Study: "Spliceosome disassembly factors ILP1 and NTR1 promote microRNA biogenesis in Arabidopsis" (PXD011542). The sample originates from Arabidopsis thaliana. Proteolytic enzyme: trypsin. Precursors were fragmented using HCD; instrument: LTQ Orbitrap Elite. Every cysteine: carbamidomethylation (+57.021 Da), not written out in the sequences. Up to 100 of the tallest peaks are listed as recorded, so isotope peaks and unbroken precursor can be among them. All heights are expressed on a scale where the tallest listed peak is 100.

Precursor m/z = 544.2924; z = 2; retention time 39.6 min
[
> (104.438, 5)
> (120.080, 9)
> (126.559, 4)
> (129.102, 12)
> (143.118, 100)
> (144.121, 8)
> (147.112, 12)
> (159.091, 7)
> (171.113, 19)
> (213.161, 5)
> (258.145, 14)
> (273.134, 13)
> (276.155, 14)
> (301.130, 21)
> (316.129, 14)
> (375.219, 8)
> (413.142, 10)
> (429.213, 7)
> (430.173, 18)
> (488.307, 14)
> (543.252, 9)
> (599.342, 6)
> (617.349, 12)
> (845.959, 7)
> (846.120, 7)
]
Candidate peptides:
- GINWELVEK	99%
Monoisotopic mass: 1086.5710 Da
Error: -0.7 ppm
Share of listed intensity explained: 88%
Cleavages seen: 6 of 8
Precursor neutral mass: 1086.570 Da
Peaks accounted for: 143.118 a2 | 301.130 internal NW | 171.113 b2 | 430.173 internal NWE | 316.129 internal WE | 258.145 y2-H2O | 276.155 y2 | 488.307 y4 | 273.134 internal NW-CO | 617.349 y5 | 129.102 y1-H2O | 147.112 y1 | 543.252 internal INWE | 375.219 y3 | 144.121 a2 isotope | 429.213 internal WEL | 159.091 imm W | 599.342 y5-H2O | 213.161 internal LV